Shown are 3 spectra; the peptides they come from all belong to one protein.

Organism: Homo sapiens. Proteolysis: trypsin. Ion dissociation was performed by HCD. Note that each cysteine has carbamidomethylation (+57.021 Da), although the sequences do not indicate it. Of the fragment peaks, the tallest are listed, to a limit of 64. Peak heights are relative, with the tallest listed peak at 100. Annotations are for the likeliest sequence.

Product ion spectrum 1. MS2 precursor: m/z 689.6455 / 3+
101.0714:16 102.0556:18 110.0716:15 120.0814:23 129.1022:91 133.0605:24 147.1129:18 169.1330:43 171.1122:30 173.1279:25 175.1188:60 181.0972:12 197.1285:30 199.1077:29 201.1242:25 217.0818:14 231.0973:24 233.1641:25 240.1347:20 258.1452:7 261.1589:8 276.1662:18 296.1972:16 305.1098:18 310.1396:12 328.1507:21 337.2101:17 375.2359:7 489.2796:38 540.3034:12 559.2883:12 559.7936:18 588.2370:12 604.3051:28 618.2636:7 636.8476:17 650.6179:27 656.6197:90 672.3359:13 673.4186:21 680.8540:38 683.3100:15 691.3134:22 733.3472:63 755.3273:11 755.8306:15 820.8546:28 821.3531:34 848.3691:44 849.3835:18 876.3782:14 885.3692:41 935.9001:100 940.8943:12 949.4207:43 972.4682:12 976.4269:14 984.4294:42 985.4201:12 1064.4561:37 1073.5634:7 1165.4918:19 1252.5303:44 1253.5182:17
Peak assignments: 175.1188 y1; 276.1662 y2; 375.2359 y3; 489.2796 y4; 604.3051 y5; 733.3472 y6; 848.3691 y7; 949.4207 y8; 1064.4561 y9; 1165.4918 y10; 1252.5303 y11; 755.3273 y13++; 820.8546 y14++; 885.3692 y15++; 935.9001 y16++; 984.4294 y17++; 656.6197 y17+++; 197.1285 b2; 876.3782 y15-H2O++; 169.1330 a2; 171.1122 internal-PT-CO; 173.1279 internal-VT-CO; 181.0972 internal-PT-H2O; 199.1077 internal-PT; 201.1242 internal-VT; 217.0818 internal-TD; 231.0973 internal-TQ(deam); 240.1347 internal-EK-H2O; 258.1452 internal-EK; 310.1396 internal-PTQ(deam)-H2O; 328.1507 internal-PTQ(deam); 588.2370 internal-PTQ(deam)ME; 102.0556 E immonium; 755.8306 y13++ M+1; 821.3531 y14++ M+1
Top candidate: VPTQ(deam)MEKSTDTDEDNVTR [almost certain, 99%]

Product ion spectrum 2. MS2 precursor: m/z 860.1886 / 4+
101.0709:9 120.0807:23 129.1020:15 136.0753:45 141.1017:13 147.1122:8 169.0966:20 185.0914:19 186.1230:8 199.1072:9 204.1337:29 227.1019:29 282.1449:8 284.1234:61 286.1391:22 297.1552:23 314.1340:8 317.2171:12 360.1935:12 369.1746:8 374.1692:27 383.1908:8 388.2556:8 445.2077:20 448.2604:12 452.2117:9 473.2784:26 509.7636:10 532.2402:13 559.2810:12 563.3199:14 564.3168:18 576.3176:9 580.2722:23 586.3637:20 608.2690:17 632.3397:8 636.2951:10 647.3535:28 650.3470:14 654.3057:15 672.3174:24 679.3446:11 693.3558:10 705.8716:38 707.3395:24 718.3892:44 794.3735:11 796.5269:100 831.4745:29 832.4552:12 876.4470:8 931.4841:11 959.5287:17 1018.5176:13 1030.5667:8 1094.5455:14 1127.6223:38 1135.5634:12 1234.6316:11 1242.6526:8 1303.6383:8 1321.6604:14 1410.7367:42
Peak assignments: 147.1122 y1; 204.1337 y2; 317.2171 y3; 448.2604 y4; 576.3176 y5; 647.3535 y6; 718.3892 y7; 831.4745 y8; 959.5287 y9; 1030.5667 y10; 1127.6223 y11; 564.3168 y11++; 1242.6526 y12; 1410.7367 y14; 705.8716 y14++; 672.3174 b7; 1135.5634 b12; 1234.6316 b13; 1321.6604 b14; 129.1020 y1-H2O; 186.1230 y2-H2O; 185.0914 b2-H2O; 286.1391 b3-H2O; 383.1908 b4-H2O; 654.3057 b7-H2O; 1303.6383 b14-H2O; 141.1017 internal-PA-CO; 169.0966 internal-PA; 199.1072 internal-TP; 227.1019 internal-PE; 282.1449 internal-PPS; 284.1234 internal-PAD; 297.1552 internal-PAQ; 314.1340 internal-SPE; 360.1935 internal-YVP; 369.1746 internal-PPSS; 374.1692 internal-PEF; 445.2077 internal-PEFA; 452.2117 internal-PADPA; 563.3199 internal-PPPTAV; 580.2722 internal-PADPAQ; 608.2690 internal-PEFAY; 707.3395 internal-PEFAYV; 101.0709 Q immonium; 120.0807 F immonium; 136.0753 Y immonium
Top candidate: TTTPPSSPPPTAVSPEFAYVPADPAQLAAQMLGK [almost certain, 99%]

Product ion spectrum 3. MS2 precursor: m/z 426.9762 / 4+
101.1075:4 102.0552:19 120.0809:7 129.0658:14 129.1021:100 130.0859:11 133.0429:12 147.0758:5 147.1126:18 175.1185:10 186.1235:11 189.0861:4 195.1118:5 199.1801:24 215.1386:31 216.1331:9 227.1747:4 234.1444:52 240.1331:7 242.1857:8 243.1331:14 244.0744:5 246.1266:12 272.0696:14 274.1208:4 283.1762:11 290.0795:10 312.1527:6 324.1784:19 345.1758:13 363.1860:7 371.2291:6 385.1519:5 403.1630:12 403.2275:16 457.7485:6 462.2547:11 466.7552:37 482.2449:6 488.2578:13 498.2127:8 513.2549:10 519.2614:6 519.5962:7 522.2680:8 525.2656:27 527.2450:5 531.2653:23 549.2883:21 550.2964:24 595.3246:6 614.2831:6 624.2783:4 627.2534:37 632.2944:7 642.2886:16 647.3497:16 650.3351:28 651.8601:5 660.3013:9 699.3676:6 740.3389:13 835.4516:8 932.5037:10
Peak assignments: 147.1126 y1; 234.1444 y2; 363.1860 y3; 462.2547 y4; 549.2883 y5; 650.3351 y6; 835.4516 y8; 932.5037 y9; 466.7552 y9++; 595.3246 y11++; 651.8601 y12++; 488.2578 y13+++; 531.2653 y14+++; 243.1331 b2; 403.1630 b3; 129.1021 y1-H2O; 130.0859 y1-NH3; 216.1331 y2-H2O; 345.1758 y3-H2O; 457.7485 y9-H2O++; 522.2680 y10-H2O++; 385.1519 b3-H2O; 215.1386 a2; 283.1762 internal-PGK; 371.2291 internal-LKE; 101.1075 K immonium; 102.0552 E immonium; 133.0429 C(cam) immonium
Top candidate: LECLKEPGKTSVESK [almost certain, 99%]

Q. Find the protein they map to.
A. Calcium-binding tyrosine phosphorylation-regulated protein (CABYR, O75952).

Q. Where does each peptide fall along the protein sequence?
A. LECLKEPGKTSVESK (80-94), VPTQMEKSTDTDEDNVTR (95-112), TTTPPSSPPPTAVSPEFAYVPADPAQLAAQMLGK (149-182).

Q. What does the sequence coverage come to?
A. 67 of 493 residues, which is 14%.